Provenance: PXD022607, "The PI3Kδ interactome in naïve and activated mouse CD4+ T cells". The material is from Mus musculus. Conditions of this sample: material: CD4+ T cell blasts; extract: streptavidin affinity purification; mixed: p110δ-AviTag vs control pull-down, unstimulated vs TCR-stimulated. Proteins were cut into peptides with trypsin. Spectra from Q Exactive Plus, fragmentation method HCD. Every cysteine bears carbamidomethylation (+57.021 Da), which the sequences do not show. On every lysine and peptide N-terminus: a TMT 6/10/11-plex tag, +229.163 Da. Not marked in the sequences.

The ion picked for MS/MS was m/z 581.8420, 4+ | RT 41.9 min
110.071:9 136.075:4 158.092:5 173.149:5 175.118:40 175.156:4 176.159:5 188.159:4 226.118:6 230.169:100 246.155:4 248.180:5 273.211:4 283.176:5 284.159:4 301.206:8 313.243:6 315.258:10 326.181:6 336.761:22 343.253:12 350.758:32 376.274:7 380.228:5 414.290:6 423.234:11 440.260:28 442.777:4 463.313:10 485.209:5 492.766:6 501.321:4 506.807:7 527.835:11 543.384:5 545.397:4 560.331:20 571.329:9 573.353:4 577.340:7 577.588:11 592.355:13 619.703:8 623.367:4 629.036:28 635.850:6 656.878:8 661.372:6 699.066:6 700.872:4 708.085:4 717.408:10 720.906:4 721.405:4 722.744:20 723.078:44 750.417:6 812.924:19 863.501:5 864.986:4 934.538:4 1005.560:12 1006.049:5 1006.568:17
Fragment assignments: 175.12 -> y1 +R; 246.16 -> y2 +A; 440.26 -> y4 +PP; 442.78 -> y6²⁺ +SK; 506.81 -> y7²⁺ +Q; 571.33 -> y8²⁺ +E; 635.85 -> y9²⁺ +E; 812.92 -> y12²⁺ +PQE; 661.37 -> y13³⁺ +K; 343.25 -> b1 +L; 350.76 -> b2²⁺ +K; 463.31 -> b4²⁺ +PQ; 527.84 -> b5²⁺ +E; 592.36 -> b6²⁺ +E; 656.88 -> b7²⁺ +E; 720.91 -> b8²⁺ +Q; 629.04 -> b10³⁺ +SK; 158.09 -> y1-NH3; 326.18 -> y3-NH3; 423.23 -> y4-NH3; 934.54 -> b10-NH3²⁺; 315.26 -> a1; 577.34 -> p-H2O⁴⁺; 577.59 -> p-NH3⁴⁺; 226.12 -> internal PQ; 573.35 -> internal QSK; 230.17 -> tag ion; 721.41 -> b8²⁺+i
Best hit: LKPQEEEQSKPPAR (confidence 99%)
Precursor mass error: -3.4 ppm | Bond coverage: 10 of 13 | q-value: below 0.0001 | Species: Mus musculus